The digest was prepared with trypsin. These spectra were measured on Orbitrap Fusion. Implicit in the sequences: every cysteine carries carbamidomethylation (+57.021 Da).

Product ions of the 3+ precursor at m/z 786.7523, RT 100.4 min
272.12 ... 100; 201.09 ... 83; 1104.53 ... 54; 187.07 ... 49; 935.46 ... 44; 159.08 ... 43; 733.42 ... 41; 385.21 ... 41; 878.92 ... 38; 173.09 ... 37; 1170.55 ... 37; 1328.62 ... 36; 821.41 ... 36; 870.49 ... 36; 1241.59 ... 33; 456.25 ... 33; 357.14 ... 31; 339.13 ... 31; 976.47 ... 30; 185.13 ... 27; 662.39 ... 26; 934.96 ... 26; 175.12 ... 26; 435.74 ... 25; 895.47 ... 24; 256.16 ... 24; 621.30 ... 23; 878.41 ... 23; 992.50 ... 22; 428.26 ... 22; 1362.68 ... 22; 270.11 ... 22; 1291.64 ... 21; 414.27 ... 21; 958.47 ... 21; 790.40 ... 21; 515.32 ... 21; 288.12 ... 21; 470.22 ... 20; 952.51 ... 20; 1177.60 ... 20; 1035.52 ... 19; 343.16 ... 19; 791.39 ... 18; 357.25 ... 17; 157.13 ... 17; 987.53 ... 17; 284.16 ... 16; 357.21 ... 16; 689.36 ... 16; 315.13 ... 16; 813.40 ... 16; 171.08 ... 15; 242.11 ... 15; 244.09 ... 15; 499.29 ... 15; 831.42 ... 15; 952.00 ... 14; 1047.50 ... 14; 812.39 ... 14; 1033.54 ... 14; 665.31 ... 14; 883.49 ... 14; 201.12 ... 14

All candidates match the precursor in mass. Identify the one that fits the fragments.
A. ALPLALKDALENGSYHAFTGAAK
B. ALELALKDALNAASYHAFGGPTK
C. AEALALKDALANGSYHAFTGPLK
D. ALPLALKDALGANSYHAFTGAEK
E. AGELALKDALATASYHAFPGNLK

C, AEALALKDALANGSYHAFTGPLK. Compare the matched b and y ions: 2 for A, 1 for B, 20 for C, 1 for D and 1 for E.

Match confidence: confident
Peaks accounted for: AL-CO internal 157.13, TG internal 159.08, a2 173.09, AL internal 185.13, b2 201.09, ALA internal 256.16, b3 272.12, a4 357.21, y3 357.25, b4 385.21, y4 414.27, y8 2+ 435.74, b5 456.25, y5 515.32, y6 662.39, y7 733.42, y16 2+ 831.42, y8 870.49, b9 883.49, y17 2+ 895.47, y18 2+ 952.00, y18 2+ isotope 952.51, y19 2+ 987.53, b20-H2O 2+ 992.50, y9 1033.54, y11 1177.60, y12 1291.64, y13 1362.68
Probable second peptide in the scan: DATSLLDQAISHGAGETSAEQVR (3+, m/z 786.05): y1 175.12, b2 187.07, b3 288.12, y6 689.36, y7 790.40, y9 976.47, y10 1047.50, y11 1104.53, y12 1241.59, y13 1328.62